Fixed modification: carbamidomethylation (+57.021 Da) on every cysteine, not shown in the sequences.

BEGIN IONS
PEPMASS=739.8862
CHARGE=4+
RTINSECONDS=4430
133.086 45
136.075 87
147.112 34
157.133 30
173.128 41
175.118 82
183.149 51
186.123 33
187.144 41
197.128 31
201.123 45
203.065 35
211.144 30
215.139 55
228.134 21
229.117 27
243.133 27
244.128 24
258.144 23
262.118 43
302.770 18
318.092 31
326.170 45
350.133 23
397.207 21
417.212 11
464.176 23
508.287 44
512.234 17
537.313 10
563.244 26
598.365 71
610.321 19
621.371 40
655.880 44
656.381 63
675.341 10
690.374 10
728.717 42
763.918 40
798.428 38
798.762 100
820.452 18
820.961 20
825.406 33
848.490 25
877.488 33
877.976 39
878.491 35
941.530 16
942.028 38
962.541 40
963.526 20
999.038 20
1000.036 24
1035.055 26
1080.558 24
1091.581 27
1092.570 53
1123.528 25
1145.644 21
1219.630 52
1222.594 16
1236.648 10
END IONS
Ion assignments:
y1+: 175.118
y3-H2O++: 186.123
b2+: 203.065
internal-PLD: 326.170
b3+: 350.133
internal-PLDA: 397.207
b4+: 464.176
internal-PLDAD: 512.234
b5+: 563.244
y11++: 598.365
y12++: 655.880
y12++ isotope: 656.381
y19+++: 690.374
y20+++: 728.717
y14++: 763.918
y22+++: 798.762
y15++: 820.452
y15++ isotope: 820.961
y16++: 877.976
y17++: 942.028
y19++: 1035.055
y20++: 1092.570
Ranking:
1) SDFNVPLDADKN[+0.9840]ITDDGRIQAALPTLR [45%]
2) SDFNVPLDADKNITDDGRIQAALPTLR via the M+1 peak [45%]
Precursor neutral mass: 2955.516 Da

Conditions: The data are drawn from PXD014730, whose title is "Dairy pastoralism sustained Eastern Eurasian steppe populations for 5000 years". Sample conditions: organism: Homo sapiens (ancient); material: dental calculus; extract: demineralized, SP3 protein extraction. Enzyme: trypsin. The experiment used Q Exactive as its mass spectrometer.